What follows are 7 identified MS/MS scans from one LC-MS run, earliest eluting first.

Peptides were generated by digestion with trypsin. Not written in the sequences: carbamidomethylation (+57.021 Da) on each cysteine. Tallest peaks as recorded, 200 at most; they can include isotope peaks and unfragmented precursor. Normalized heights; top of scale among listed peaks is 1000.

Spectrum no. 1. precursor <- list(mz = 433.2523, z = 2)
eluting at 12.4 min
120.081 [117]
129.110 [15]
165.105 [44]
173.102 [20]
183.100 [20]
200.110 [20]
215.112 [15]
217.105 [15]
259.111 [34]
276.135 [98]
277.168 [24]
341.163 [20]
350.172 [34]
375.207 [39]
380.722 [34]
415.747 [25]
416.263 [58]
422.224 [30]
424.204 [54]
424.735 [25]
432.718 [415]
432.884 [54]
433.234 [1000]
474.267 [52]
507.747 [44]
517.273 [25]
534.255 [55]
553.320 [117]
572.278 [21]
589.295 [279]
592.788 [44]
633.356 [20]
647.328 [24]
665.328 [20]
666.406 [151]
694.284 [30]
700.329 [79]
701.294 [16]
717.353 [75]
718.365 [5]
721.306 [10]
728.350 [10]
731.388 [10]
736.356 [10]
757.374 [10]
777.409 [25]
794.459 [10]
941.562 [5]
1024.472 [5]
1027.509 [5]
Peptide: AQLHQLR, probability 99%
Ion assignments: 416.26 y3 +QLR, 553.32 y4 +H, 277.17 y4++, 666.41 y5 +L, 794.46 y6 +Q, 200.11 b2 +AQ, 424.74 precursor-NH3++

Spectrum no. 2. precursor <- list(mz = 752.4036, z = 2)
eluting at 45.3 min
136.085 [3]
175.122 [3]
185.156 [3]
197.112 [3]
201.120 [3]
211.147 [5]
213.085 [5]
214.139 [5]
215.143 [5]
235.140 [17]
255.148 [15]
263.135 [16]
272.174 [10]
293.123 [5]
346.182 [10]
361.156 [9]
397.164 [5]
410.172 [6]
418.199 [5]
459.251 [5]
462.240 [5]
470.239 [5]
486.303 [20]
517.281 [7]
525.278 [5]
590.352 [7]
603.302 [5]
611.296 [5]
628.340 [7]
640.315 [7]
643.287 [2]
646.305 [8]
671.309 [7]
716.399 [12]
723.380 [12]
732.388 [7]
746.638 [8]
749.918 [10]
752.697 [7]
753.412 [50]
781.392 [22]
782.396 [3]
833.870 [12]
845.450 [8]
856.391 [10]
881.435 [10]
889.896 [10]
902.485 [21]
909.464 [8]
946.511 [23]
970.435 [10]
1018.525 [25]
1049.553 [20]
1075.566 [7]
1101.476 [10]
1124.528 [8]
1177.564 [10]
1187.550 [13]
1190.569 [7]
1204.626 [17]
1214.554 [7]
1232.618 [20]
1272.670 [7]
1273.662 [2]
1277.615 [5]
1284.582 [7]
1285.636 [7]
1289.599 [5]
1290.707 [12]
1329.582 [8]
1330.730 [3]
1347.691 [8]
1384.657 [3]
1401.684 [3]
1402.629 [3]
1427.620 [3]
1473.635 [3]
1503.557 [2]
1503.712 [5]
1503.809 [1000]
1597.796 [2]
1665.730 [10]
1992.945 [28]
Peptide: GRLQFWTETLPR, probability 90%
Ion assignments: 175.12 y1 +R, 272.17 y2 +P, 486.30 y4 +TL, 716.40 y6 +TE, 902.49 y7 +W, 1049.55 y8 +F, 525.28 y8++, 1177.56 y9 +Q, 1290.71 y10 +L, 214.14 b2 +GR, 1018.53 b8, 1232.62 b10 +TL, 255.15 y2-NH3, 1272.67 y10-H2O, 197.11 b2-NH3, 1503.81 precursor, 1273.66 y10-H2O M+1

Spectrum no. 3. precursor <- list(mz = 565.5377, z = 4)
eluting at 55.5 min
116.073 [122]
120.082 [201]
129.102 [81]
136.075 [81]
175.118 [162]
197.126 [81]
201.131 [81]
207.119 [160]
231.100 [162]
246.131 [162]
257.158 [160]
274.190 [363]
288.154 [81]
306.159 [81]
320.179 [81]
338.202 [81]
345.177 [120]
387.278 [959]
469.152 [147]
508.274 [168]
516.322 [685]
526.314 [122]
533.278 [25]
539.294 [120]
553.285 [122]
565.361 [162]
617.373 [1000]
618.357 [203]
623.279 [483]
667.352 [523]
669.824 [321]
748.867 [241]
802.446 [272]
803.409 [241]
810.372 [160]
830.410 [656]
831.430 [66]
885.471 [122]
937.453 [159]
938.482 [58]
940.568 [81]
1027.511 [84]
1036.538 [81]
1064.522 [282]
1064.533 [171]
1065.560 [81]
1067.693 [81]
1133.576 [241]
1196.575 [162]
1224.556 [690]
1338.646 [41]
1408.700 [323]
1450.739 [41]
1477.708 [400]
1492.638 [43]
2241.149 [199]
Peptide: FRLSYYPHCLASFTELVR, probability 99%
Ion assignments: 175.12 y1 +R, 274.19 y2 +V, 387.28 y3 +L, 516.32 y4 +E, 617.37 y5 +T, 667.35 b5, 830.41 b6 +Y, 1064.53 b8 +PH, 1224.56 b9 +C, 1408.70 b11 +LA, 257.16 y2-NH3, 1477.71 b12-H2O, 1036.54 a8, 1196.58 a9, 231.10 int. TE, 120.08 imm(F), 136.08 imm(Y)

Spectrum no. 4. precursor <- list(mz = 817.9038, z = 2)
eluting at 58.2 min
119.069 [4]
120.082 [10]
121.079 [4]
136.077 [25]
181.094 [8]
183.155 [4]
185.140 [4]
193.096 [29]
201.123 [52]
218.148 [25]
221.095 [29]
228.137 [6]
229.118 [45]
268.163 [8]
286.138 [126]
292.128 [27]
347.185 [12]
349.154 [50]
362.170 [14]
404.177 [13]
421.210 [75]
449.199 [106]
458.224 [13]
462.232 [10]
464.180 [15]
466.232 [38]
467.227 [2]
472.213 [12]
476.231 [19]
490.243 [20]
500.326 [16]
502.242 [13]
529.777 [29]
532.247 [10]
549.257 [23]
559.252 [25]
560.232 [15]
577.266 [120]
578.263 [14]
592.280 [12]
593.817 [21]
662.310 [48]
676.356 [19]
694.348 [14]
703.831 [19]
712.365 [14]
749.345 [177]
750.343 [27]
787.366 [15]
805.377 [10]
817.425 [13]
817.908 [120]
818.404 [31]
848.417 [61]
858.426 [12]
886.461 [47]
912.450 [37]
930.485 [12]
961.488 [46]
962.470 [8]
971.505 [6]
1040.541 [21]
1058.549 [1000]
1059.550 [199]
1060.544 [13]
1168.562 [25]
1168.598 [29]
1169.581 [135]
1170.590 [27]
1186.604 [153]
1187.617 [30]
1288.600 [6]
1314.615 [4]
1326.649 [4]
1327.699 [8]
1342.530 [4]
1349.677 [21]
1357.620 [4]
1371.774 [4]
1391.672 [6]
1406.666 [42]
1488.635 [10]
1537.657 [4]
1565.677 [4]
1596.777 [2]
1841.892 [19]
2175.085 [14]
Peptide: DLGYQPLVSWEEAK, probability 99%
Ion assignments: 218.15 y2 +AK, 347.19 y3 +E, 476.23 y4 +E, 662.31 y5 +W, 749.35 y6 +S, 848.42 y7 +V, 961.49 y8 +L, 1058.55 y9 +P, 529.78 y9++, 1186.60 y10 +Q, 593.82 y10++, 1349.68 y11 +Y, 1406.67 y12 +G, 703.83 y12++, 229.12 b2 +DL, 286.14 b3 +G, 449.20 b4 +Y, 577.27 b5 +Q, 886.46 b8 +PLV, 1288.60 b11 +SWE, 458.22 y4-H2O, 1040.54 y9-H2O, 1168.60 y10-H2O, 1169.58 y10-NH3, 559.25 b5-H2O, 560.23 b5-NH3, 201.12 a2, 421.21 a4, 549.26 a5, 817.91 precursor++, 193.10 int. GY-CO, 221.10 int. GY, 292.13 int. YQ, 349.15 int. GYQ, 462.23 int. LGYQ, 712.37 int. PLVSWE, 136.08 imm(Y), 578.26 b5 M+1, 750.34 y6 M+1, 818.40 precursor++ M+1, 1059.55 y9 M+1, 1060.54 y9 M+2, 1170.59 y10-NH3 M+1, 1187.62 y10 M+1

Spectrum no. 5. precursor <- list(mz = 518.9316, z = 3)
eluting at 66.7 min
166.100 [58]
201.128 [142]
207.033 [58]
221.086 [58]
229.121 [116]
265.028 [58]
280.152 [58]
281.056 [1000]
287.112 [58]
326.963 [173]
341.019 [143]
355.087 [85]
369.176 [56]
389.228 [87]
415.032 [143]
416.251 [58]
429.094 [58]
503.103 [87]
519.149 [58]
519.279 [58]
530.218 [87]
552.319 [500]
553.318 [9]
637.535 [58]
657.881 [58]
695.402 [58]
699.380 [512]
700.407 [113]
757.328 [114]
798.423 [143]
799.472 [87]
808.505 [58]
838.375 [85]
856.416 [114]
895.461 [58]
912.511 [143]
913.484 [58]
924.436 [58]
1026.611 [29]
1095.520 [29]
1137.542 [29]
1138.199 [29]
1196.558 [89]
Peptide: DIGDEINVFYTIR, probability 99%
Ion assignments: 552.32 y4, 699.38 y5 +F, 912.51 y7 +NV, 229.12 b2 +DI, 530.22 b5 +GDE, 757.33 b7 +IN, 856.42 b8 +V, 895.46 y7-NH3, 838.38 b8-H2O, 201.13 a2, 553.32 y4 M+1

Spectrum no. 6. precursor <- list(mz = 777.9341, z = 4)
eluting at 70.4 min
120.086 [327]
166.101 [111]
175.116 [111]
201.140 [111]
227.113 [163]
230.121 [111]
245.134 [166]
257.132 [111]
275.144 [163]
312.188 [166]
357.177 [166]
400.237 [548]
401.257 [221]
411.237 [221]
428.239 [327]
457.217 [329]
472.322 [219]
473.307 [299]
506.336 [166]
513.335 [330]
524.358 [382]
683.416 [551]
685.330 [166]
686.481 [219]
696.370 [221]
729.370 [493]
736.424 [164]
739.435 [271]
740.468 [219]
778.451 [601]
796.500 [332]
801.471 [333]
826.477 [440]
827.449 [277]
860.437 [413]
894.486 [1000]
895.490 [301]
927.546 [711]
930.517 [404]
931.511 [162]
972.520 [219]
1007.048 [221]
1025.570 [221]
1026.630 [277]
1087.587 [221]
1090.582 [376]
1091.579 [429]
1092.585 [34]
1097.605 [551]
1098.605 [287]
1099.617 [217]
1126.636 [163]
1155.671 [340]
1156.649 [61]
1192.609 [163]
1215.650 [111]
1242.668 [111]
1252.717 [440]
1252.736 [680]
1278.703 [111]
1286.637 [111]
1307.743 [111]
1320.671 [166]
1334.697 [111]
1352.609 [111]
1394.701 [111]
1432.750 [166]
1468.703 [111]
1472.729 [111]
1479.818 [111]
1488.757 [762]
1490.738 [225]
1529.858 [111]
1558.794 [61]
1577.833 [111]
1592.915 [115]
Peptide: LRVQELSLSAPLTVLPTVTCEDTIAILR, probability 99%
Ion assignments: 175.12 y1 +R, 201.14 y3++ +IL, 472.32 y4 +A, 686.48 y6 +TI, 801.47 y7 +D, 401.26 y7++, 930.52 y8 +E, 1090.58 y9 +C, 696.37 y12++ +TVT, 1488.76 y13 +P, 739.44 b6, 826.48 b7 +S, 1026.63 b9 +LS, 1097.61 b10 +A, 1307.74 b12 +PL, 312.19 int. PLT, 357.18 int. VQE, 931.51 y8 M+1, 1091.58 y9 M+1, 1092.59 y9 M+2, 1098.61 b10 M+1, 1099.62 b10 M+2

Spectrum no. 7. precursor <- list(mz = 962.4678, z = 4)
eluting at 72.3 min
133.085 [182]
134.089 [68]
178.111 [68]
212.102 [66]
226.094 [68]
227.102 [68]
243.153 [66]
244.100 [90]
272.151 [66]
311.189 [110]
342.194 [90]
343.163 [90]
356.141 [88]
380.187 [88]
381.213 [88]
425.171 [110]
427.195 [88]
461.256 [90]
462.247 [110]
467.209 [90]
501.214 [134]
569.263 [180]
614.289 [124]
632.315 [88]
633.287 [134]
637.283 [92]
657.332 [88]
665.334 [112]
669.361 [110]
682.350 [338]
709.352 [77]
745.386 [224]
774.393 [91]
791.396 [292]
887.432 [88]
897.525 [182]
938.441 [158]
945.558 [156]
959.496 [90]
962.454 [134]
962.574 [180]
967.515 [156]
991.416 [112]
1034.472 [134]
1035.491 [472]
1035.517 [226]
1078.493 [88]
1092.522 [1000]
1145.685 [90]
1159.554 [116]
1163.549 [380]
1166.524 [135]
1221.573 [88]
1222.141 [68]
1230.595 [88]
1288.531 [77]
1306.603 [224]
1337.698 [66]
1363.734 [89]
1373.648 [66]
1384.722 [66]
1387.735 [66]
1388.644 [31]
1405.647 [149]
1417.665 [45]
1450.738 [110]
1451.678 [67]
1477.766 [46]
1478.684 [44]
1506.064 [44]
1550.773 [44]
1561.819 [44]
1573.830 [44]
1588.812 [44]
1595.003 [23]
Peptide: ASATGMIIMDSVEVPEENVLPNVSSLAGPFGCLNTAR, probability 90%
Ion assignments: 461.26 y4, 791.40 y7 +GCL, 938.44 y8 +F, 1035.52 y9 +P, 1092.52 y10 +G, 1163.55 y11 +A, 1363.73 y13 +SL, 682.35 y13++, 1450.74 y14 +S, 1221.57 y23++, 632.32 b7, 745.39 b8 +I, 1078.49 b11 +MDS, 1306.60 b13 +VE, 1405.65 b14 +V, 1477.77 y28-NH3++, 212.10 b3-H2O, 501.21 b6-H2O, 614.29 b7-H2O, 1159.55 b12-H2O, 227.10 int. PE, 343.16 int. ENV, 356.14 int. PEE, 569.26 int. PEENV